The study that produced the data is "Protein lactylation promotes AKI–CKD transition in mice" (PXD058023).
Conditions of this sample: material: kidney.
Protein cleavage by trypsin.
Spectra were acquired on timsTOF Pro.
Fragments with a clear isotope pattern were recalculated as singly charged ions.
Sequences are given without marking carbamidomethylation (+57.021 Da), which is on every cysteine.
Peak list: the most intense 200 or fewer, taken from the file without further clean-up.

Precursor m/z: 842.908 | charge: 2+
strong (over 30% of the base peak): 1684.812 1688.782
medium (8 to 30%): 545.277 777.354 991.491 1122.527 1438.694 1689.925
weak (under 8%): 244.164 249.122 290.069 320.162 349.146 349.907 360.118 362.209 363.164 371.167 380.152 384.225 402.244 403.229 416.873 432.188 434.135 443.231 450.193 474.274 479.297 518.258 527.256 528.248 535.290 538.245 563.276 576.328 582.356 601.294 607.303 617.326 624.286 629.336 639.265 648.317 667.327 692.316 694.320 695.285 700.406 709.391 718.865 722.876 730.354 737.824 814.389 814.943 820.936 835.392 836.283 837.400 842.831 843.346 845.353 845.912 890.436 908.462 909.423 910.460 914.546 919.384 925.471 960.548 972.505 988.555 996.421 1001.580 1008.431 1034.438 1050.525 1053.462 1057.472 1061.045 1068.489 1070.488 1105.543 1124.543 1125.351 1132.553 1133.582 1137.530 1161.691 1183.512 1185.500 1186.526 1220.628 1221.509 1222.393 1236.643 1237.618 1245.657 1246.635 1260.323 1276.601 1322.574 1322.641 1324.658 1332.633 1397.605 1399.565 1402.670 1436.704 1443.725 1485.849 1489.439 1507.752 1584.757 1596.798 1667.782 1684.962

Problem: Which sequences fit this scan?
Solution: TFNSIMK(+86.04)CDVDIR - highly likely

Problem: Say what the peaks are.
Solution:
y6 777.35
y8 1122.53
b5-H2O 545.28
y7 991.49
b4-H2O 432.19
b7 908.46
y3 403.23
b5 563.28
y5 617.33
a5 535.29
b7-H2O 890.44
b4 450.19
b6 694.32
y11 1436.70
b3 363.16
y10 1322.64
b9 1183.51
b2 249.12
b11 1397.61
b8 1068.49

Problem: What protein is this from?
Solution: Actin, cytoplasmic 2 (Actg1, P63260), residues 278 to 290; number of other genes with the same peptide: 2.

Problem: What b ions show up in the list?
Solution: b2, b3, b4, b5, b6, b7, b8, b9 and b11.

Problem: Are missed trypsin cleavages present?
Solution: The peptide contains none.